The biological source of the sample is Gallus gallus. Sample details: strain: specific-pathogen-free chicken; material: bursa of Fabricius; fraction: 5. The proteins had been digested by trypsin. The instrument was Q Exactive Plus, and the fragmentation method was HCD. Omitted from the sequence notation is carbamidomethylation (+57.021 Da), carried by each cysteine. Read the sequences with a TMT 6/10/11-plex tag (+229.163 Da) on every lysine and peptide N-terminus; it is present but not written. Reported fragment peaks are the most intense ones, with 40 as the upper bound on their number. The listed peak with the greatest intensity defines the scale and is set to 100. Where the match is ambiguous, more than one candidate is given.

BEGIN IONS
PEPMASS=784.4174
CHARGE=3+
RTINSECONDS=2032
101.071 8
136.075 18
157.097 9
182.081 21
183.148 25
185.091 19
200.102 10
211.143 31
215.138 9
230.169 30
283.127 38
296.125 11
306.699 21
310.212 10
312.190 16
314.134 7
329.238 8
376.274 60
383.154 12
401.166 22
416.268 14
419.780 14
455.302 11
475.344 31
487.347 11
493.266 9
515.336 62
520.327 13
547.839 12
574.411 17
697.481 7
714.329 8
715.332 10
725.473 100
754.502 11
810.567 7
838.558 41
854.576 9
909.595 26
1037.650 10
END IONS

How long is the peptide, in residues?
Length: 20 residues.

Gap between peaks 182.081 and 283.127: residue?
Peak-to-peak difference 101.046; matches threonine (T), residue mass 101.048.

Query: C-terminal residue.
Tyrosine, Y.

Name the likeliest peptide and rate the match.
VSVPLIAQGNSYPSESPLTY (prob. 0.99)

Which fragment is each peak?
725.473: b5, 515.336: b3, 838.558: b6, 283.127: y2, 211.143: internal PL, 230.169: cleaved tag, 909.595: b7, 183.148: internal PL-CO, 401.166: internal PSES, 182.081: y1, 185.091: internal PS, 136.075: immonium Y, 312.190: internal PLT, 416.268: b2, 487.347: a3, 296.125: internal PSE-H2O, 200.102: internal AQ, 310.212: internal VPL, 1037.650: b8, 157.097: internal PS-CO, 493.266: y4, 215.138: internal LT, 101.071: immonium Q, 329.238: b1, 810.567: a6, 314.134: internal PSE, 697.481: a5

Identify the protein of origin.
Laminin subunit gamma 1 (LAMC1, A0A8V0YHZ7), residues 598 to 617; number of other genes with the same peptide: 1.

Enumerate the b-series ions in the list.
b1, b2, b3, b5, b6, b7 and b8.